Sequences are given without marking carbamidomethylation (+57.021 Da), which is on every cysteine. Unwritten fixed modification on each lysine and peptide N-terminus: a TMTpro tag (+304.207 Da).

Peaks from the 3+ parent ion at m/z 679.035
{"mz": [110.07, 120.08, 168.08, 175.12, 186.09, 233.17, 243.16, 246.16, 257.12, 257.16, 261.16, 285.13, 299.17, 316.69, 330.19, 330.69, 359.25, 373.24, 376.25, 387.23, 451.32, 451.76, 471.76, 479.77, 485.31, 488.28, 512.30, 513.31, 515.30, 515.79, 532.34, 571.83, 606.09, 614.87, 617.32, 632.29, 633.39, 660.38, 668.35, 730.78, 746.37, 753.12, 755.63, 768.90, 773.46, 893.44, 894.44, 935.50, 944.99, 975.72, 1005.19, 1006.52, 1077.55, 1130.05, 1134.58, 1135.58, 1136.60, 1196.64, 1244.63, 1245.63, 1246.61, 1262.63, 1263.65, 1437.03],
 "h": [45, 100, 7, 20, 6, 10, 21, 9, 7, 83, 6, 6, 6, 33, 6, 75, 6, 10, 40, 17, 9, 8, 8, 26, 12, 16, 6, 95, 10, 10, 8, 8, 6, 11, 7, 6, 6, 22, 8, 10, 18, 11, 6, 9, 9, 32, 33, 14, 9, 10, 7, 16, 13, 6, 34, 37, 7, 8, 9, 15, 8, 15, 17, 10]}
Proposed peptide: AHFLQGALFEEELAR (confident, 99%)
Explained intensity: 77% | Cleavages seen: 14 of 14 | Protein match: Stabilin-1 (STAB1, Q9NY15) | Protein positions: 1054-1068 | Protein's organism: Homo sapiens | Measured neutral mass: 2034.083 Da | Stretches of unproven order: none
Ions assigned: H immonium at 110.07 | F immonium at 120.08 | y1 at 175.12 | int(QG) at 186.09 | int(FL-CO) at 233.17 | y2 at 246.16 | int(QGA) at 257.12 | b2(2+) at 257.16 | int(FL) at 261.16 | int(HF) at 285.13 | int(LQG) at 299.17 | b3(2+) at 330.69 | y3 at 359.25 | b1 at 376.25 | b4(2+) at 387.23 | b6(2+) at 479.77 | a2 at 485.31 | y4 at 488.28 | b2 at 513.31 | b7(2+) at 515.30 | b7(2+) 13C at 515.79 | b8(2+) at 571.83 | y5 at 617.32 | b3 at 660.38 | y6 at 746.37 | b4 at 773.46 | y7 at 893.44 | y7 13C at 894.44 | y8 at 1006.52 | y9 at 1077.55 | y10 at 1134.58 | y10 13C at 1135.58 | y11-H2O at 1244.63 | y11-NH3 at 1245.63 | y11 at 1262.63 | y11 13C at 1263.65

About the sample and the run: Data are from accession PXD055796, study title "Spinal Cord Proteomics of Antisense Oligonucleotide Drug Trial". The sample is from Homo sapiens. The sample: run type: fraction series; material: spinal cord tissue; extract: high-pH reversed-phase peptide fraction; fraction: 86. enzyme=trypsin. MS/MS on Orbitrap Astral, fragmentation by HCD.